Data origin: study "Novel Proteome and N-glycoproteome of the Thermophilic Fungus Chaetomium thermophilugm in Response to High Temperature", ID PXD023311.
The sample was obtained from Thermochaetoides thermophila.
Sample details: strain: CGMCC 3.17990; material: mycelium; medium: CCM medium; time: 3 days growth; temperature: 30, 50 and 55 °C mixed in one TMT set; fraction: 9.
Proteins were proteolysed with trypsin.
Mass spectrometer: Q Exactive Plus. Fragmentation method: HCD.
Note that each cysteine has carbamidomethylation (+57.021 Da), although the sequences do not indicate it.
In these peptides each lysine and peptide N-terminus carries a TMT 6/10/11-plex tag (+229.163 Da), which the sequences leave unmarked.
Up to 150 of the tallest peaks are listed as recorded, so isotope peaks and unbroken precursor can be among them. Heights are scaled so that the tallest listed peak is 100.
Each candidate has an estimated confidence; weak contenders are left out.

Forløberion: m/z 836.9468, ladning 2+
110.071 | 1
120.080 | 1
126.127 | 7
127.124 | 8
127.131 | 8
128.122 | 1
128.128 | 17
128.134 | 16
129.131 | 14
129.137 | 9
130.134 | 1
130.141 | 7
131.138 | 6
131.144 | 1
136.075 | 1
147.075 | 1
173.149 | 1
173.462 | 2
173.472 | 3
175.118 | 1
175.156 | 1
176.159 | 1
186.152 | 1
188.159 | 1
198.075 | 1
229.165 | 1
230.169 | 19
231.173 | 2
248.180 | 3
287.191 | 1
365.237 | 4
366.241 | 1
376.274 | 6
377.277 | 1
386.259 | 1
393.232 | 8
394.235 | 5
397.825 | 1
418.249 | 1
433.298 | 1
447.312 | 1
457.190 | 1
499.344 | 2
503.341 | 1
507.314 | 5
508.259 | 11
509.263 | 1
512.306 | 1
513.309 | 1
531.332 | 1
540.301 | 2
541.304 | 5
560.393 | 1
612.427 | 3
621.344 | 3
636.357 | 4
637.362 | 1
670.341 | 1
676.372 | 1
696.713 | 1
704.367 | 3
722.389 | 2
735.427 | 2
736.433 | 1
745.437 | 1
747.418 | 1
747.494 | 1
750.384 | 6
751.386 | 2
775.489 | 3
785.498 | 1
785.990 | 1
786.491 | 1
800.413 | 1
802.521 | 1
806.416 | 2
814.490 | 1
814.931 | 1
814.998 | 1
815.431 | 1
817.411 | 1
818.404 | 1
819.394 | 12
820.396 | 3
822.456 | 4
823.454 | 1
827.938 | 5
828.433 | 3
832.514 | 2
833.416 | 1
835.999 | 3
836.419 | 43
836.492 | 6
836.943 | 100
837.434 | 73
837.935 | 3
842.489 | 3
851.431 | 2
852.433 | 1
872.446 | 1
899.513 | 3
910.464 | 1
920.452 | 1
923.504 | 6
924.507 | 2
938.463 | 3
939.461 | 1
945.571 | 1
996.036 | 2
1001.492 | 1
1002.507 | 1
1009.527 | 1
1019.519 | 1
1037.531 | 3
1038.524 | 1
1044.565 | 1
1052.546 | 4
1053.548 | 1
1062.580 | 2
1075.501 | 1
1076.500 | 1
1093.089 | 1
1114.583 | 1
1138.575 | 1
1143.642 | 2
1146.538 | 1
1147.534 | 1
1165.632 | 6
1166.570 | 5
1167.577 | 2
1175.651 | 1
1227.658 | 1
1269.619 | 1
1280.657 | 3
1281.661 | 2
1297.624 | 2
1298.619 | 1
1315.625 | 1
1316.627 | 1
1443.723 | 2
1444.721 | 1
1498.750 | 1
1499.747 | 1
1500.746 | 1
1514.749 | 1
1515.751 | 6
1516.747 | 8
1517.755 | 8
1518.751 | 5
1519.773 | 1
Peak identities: reporter ion at 126.127; reporter ion at 127.124; reporter ion at 127.131; reporter ion at 128.122; reporter ion at 128.128; reporter ion at 128.134; reporter ion at 129.131; reporter ion at 129.137; reporter ion at 130.134; reporter ion at 130.141; reporter ion at 131.138; reporter ion at 131.144; imm. Y at 136.075; tag ion at 230.169; tag ion isotope at 231.173; a1 at 365.237; a1 isotope at 366.241; y1 at 376.274; y1 isotope at 377.277; b1 at 393.232; y2 at 507.314; b2 at 508.259; b2 isotope at 509.263; b3 at 621.344; y3 at 636.357; y3 isotope at 637.362; a4 at 722.389; y4 at 735.427; y4 isotope at 736.433; b4 at 750.384; b4 isotope at 751.386; y5 at 822.456; y5 isotope at 823.454; prec-H2O 2+ at 827.938; prec-H2O 2+ isotope at 828.433; b5-H2O at 833.416; prec 2+ at 836.943; b5 at 851.431; b5 isotope at 852.433; a6 at 910.464; b6-H2O at 920.452; y6 at 923.504; y6 isotope at 924.507; b6 at 938.463; b6 isotope at 939.461; b7-H2O at 1019.519; b7 at 1037.531; y7 at 1052.546; y7 isotope at 1053.548; a8 at 1138.575; y8 at 1165.632; b8 at 1166.570; b8 isotope at 1167.577; a9 at 1269.619; y9 at 1280.657; y9 isotope at 1281.661; b9 at 1297.624; b9 isotope at 1298.619
Suggested sequence: YDLETSVEMK
How sure: 99%
PTMs: only the fixed ones
Molecular formula: C68[13C]8H123N13[15N]2O24S
Error: -0.3 ppm
Share of listed intensity explained: 55%
Cleavages seen: 9 of 9
Protein: Clustered mitochondria protein homolog (CLU1, G0S6Y4)
Species: Chaetomium thermophilum
Probable second peptide in the scan: TSLPEDELIAK, 2+, precursor 837.49. Ions: b2 at 418.249; y2 at 447.312; b3 at 531.332; y3 at 560.393; y5 at 802.521; b7 at 1001.492; b8 at 1114.583; y8 at 1143.642; b9 at 1227.658